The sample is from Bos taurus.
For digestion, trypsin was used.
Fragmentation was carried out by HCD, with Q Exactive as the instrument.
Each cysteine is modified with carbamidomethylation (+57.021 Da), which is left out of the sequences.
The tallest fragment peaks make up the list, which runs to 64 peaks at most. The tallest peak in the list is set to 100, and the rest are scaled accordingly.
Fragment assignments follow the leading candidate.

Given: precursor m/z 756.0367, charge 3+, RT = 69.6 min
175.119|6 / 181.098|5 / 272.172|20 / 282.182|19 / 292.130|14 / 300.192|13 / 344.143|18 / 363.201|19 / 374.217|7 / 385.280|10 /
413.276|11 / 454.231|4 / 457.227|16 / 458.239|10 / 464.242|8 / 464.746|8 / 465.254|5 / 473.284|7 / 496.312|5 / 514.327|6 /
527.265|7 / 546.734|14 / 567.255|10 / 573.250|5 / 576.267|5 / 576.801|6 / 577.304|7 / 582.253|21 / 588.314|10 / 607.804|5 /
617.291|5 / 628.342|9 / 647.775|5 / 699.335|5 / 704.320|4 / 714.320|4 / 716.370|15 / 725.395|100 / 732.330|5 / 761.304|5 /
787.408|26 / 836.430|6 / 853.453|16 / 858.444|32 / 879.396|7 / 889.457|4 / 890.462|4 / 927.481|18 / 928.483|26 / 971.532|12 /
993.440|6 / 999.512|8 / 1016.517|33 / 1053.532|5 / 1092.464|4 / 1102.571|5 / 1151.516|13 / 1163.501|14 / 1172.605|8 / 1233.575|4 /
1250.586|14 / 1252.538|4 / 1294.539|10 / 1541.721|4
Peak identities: y1 +R at 175.119; y2 +P at 272.172; y4 +GE at 458.239; y6 +GL at 628.342; y7 +P at 725.395; y7++ at 363.201; y8 +Q at 853.453; y9 +Y at 1016.517; y11 +GV at 1172.605; b7 at 732.330; b8 +F at 879.396; b9 +N at 993.440; b11 +TG at 1151.516; b11++ at 576.267; b12 +V at 1250.586; b14 +YQ at 1541.721; y8-NH3 at 836.430; b7-H2O at 714.320; b11-H2O++ at 567.255; b12-NH3 at 1233.575; b12-NH3++ at 617.291; int(YQ) at 292.130; int(PGLGE) at 454.231
Match: GSHSLSYFNTGVYQPGLGEPR
Probability correct: 99%
Formula: C101H148N28O32
Calculated mass: 2265.0814 Da
Bond coverage: 12 of 20
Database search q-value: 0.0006
Organism: Bos taurus
Peptide ends: one end was not made by the enzyme